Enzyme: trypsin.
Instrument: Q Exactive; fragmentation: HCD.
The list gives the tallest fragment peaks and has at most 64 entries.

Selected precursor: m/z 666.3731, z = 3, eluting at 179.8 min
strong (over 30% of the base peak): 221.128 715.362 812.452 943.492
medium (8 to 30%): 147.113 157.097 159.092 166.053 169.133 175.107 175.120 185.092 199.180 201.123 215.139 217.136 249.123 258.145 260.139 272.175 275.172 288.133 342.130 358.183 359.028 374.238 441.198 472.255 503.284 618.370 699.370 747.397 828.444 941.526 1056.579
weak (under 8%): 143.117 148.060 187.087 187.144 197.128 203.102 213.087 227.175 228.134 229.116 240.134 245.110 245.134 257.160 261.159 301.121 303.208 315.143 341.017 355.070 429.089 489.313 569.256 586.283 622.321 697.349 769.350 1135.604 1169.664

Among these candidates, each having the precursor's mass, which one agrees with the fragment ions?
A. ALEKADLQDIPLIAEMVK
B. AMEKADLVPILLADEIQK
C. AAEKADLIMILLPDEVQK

Answer: C
Compare the matched b and y ions: 2 for A, 2 for B and 15 for C.

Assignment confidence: 99%
Marked peaks:
- 715.36: y6
- 943.49: b9
- 812.45: b8
- 828.44: y7
- 1056.58: b10
- 941.53: y8
- 699.37: b7
- 342.13: int. PDE
- 441.20: int. PDEV
- 199.18: int. LI-CO
- 358.18: y6++
- 503.28: y4
- 472.26: b9++
- 185.09: int. PD-CO
- 275.17: y2
- 217.14: int. IM-CO
- 258.15: y2-NH3
- 374.24: y3
- 147.11: y1
- 201.12: int. DL-CO
- 213.09: int. PD
- 227.18: int. LI
- 569.26: b6-NH3
- 257.16: y2-H2O
- 586.28: b6
- 697.35: y6-H2O
- 1169.66: b11
- 228.13: int. VQ
- 229.12: int. DL
- 245.13: int. IM